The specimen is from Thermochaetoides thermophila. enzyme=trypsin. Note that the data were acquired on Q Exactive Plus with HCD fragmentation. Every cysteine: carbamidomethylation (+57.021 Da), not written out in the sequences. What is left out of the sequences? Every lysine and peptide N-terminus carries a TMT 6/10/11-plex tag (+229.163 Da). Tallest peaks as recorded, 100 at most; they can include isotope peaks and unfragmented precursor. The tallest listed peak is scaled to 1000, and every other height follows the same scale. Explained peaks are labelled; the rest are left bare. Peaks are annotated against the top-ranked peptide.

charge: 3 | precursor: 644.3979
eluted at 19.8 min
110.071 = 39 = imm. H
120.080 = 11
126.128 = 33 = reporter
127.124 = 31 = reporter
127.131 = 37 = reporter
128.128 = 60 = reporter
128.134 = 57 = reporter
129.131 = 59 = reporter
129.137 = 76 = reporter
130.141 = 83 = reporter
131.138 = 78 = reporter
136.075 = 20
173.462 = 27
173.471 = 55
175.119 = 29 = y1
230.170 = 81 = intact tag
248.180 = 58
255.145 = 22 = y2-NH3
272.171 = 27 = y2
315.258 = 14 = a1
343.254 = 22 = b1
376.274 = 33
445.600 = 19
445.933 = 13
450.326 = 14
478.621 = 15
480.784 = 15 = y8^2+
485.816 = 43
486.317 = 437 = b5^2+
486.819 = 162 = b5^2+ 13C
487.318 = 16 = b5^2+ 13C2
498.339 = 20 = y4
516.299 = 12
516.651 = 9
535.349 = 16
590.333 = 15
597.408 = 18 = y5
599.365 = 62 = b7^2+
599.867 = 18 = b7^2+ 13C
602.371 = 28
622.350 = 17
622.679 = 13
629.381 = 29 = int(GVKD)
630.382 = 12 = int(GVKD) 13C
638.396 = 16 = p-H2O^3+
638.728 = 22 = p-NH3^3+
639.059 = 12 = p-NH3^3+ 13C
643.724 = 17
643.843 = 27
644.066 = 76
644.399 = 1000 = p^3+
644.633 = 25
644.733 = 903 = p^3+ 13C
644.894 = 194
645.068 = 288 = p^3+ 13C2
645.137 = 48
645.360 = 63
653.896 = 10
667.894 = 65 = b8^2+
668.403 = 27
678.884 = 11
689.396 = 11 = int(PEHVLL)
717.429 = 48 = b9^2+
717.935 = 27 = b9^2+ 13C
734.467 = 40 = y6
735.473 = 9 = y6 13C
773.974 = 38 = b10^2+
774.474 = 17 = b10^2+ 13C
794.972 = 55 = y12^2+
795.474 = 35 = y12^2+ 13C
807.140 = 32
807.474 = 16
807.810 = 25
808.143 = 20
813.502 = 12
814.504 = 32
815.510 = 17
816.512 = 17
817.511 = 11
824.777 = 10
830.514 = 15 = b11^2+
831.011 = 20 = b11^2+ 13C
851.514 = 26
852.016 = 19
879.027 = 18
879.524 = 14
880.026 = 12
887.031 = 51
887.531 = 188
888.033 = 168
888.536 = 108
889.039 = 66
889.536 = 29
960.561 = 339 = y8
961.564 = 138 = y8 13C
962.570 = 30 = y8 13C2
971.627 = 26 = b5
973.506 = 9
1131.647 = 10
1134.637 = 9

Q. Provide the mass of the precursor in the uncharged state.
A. 1930.172 Da = 3 × (m/z − 1.00728).

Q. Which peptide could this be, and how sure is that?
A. IGVKDPEHVLLPR [very strong]